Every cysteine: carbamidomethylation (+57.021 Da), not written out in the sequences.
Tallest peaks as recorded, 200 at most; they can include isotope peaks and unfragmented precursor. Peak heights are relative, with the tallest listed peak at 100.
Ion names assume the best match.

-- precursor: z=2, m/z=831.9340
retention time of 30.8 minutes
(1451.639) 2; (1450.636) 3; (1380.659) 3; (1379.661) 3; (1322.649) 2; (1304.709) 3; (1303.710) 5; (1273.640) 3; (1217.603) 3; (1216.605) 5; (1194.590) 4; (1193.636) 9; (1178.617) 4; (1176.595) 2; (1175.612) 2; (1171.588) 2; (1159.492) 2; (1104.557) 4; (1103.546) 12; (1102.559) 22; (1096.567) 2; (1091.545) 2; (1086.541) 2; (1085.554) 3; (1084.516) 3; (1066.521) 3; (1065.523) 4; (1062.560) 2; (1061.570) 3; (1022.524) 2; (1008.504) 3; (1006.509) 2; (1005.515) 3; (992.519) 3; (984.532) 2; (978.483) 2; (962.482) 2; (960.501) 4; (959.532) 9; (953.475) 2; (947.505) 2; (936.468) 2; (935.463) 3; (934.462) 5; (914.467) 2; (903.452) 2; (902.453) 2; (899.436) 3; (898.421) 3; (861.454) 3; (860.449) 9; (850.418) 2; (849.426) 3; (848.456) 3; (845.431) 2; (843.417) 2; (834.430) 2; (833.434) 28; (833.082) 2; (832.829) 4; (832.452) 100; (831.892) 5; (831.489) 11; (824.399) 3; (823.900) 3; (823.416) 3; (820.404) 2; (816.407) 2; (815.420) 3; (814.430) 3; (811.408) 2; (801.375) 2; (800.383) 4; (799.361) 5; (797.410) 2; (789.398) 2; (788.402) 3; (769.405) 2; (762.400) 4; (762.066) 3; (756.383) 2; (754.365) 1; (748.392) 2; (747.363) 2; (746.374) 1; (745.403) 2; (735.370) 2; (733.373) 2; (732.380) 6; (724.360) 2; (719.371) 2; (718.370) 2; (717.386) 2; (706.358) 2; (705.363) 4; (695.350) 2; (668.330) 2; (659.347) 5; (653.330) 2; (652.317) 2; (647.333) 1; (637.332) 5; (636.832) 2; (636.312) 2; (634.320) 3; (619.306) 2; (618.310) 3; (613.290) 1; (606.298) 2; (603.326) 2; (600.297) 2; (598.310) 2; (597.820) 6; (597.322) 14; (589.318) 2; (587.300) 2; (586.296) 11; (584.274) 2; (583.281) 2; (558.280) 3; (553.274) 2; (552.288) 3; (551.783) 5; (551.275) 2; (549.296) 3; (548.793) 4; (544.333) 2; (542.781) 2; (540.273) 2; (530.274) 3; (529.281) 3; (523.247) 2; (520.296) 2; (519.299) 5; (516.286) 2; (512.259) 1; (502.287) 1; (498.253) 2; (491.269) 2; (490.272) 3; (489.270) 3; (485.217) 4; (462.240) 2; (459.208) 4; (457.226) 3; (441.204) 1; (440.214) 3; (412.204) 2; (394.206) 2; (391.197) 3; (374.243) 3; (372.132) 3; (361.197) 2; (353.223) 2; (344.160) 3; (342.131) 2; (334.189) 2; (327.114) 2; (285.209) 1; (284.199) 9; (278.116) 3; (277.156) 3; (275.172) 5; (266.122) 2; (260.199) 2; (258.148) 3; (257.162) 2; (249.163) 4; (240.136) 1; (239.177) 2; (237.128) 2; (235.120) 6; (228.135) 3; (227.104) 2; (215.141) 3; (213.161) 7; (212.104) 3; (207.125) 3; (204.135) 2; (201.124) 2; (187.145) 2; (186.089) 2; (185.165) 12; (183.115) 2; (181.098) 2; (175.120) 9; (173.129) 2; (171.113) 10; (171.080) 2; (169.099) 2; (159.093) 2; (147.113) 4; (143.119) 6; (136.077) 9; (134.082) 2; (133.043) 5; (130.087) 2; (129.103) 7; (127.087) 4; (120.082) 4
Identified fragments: no ion series assigned
Putative peptide: unknown
Observed mass: 1661.853 Da

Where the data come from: Origin (species): Homo sapiens. Digestion was done with trypsin. The measurements used Q Exactive HF as the mass spectrometer and HCD for fragmentation.